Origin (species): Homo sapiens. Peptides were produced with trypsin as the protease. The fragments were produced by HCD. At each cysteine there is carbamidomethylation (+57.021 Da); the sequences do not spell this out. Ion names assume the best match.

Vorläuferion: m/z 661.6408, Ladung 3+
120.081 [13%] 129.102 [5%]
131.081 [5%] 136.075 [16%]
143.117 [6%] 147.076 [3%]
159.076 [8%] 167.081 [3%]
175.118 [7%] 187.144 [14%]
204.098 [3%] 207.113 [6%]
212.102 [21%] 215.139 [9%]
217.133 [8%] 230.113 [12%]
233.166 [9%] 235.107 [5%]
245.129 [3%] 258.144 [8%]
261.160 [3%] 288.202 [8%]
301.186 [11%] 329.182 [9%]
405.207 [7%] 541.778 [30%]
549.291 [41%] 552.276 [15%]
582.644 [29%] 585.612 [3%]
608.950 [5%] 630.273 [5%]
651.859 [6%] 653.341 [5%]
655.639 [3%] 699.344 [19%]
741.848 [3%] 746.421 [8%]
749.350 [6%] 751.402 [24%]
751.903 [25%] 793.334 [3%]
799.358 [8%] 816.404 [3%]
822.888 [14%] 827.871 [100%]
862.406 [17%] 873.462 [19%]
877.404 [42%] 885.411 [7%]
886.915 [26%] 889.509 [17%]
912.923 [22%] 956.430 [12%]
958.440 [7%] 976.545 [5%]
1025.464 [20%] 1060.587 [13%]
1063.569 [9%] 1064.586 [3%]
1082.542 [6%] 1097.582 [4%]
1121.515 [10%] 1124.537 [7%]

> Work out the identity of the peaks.
imm(F) = 120.081; a2 = 131.081; imm(Y) = 136.075; b2 = 159.076; y1 = 175.118; b3-H2O = 212.102; b3 = 230.113; internal SAV = 258.144; a4 = 301.186; b4 = 329.182; y3 = 405.207; y4 = 552.276; y15+++ = 608.950; precursor-H2O+++ = 655.639; y5 = 699.344; y11++ = 741.848; y12++ = 799.358; y13++ = 827.871; y6 = 862.406; y14++ = 877.404; y15++ = 912.923; y16++ = 956.430; b10 = 958.440; y7 = 1025.464; b11 = 1121.515; y8 = 1124.537

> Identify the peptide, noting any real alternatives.
ASAVGDDDKVYYFFTER - 0.99